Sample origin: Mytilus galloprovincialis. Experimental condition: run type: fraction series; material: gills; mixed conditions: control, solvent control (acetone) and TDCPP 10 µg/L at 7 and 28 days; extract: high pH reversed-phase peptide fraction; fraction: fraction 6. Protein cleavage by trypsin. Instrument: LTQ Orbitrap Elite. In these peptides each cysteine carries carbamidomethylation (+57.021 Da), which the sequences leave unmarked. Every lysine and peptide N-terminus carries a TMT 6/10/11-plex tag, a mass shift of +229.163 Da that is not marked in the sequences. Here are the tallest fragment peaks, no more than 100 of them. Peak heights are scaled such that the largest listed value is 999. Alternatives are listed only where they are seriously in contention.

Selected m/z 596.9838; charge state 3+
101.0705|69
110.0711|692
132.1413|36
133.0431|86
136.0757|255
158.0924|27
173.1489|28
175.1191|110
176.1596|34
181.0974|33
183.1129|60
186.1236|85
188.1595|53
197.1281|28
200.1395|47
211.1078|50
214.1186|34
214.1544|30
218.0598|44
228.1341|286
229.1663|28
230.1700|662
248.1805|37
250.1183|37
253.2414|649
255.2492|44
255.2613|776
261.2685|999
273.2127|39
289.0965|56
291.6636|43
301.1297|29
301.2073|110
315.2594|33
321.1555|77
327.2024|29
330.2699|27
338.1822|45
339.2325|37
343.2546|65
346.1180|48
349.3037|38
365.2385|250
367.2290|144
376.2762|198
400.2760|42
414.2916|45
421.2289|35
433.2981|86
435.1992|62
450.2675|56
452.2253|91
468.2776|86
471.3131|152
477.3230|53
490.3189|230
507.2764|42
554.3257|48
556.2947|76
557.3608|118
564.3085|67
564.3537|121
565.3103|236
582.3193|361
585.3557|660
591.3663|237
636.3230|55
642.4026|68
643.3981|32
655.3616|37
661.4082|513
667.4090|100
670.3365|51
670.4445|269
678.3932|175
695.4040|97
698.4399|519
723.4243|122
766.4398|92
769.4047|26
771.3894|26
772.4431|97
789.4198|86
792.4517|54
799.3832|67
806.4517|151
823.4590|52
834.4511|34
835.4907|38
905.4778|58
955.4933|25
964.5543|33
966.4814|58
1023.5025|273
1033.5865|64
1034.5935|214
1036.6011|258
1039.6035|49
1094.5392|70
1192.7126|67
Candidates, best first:
#1 HTNLAGCQIINYR (prob. 99%)
Modifications: only the fixed ones | Formula: C74[13C]4H126N23[15N]O22S | Monoisotopic mass: 1787.9304 Da | Precursor mass error: -0.5 ppm | Matched intensity: 34% | Backbone bonds with an ion: 12 of 12 | From protein: Clathrin heavy chain (MGAL_10B026917, A0A8B6GYC9) | Position in protein: 145-157 | Taxon: Mytilus galloprovincialis | Stretches of unproven order: none
Interpreted peaks:
immonium Q	101.0705
immonium H	110.0711
immonium C(cam)	133.0431
immonium Y	136.0757
y1-17	158.0924
y1	175.1191
intact tag	230.1700
internal AGC	289.0965
b3^2	291.6636
y2-17	321.1555
y2	338.1822
a1	339.2325
internal GCQ	346.1180
b1	367.2290
y3-17	435.1992
b2-18	450.2675
y3	452.2253
b2	468.2776
a3	554.3257
b3-18	564.3085
y4	565.3103
b3	582.3193
a4	667.4090
y5	678.3932
b4	695.4040
b5	766.4398
y6-17	789.4198
y6	806.4517
b6	823.4590
y7	966.4814
y8	1023.5025
y9	1094.5392
Likely interfering peptide: AIGNIHYQPSTK, 3+, precursor 596.35. Ions: y1 376.2762, b2 414.2916, b3 471.3131, y2 477.3230, y3 564.3537, b4 585.3557, y4 661.4082, b5 698.4399